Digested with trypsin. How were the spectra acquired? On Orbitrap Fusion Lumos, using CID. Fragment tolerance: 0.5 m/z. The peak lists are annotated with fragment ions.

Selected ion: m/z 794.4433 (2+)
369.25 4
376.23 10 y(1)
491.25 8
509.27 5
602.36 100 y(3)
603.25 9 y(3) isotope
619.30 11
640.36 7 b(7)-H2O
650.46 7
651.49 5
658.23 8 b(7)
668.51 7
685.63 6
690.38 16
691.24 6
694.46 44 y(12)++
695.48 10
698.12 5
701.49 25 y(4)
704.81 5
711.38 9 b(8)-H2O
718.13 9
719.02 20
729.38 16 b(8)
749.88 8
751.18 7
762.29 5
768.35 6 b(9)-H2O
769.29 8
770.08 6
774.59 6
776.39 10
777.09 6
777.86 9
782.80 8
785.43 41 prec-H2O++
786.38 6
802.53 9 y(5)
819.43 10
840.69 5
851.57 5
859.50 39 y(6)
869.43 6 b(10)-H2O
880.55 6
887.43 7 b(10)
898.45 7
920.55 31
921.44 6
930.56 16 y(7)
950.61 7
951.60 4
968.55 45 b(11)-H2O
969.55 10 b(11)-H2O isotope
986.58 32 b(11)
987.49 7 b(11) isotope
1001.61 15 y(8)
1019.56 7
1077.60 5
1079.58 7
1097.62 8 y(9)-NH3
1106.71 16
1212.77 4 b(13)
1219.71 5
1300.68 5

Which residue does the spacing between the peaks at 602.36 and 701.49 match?
Spacing 99.13 -> valine (V), residue mass 99.07.

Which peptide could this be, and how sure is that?
ISDTGLAAGTVPEK(+229.16)
How sure: 0.99

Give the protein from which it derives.
Lysine-specific demethylase 3B (KDM3B, Q7LBC6), residues 436 to 449.

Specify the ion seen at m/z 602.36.
The ion y(3) accounts for m/z 602.36: the last 3 residues (PEK), charge 1+.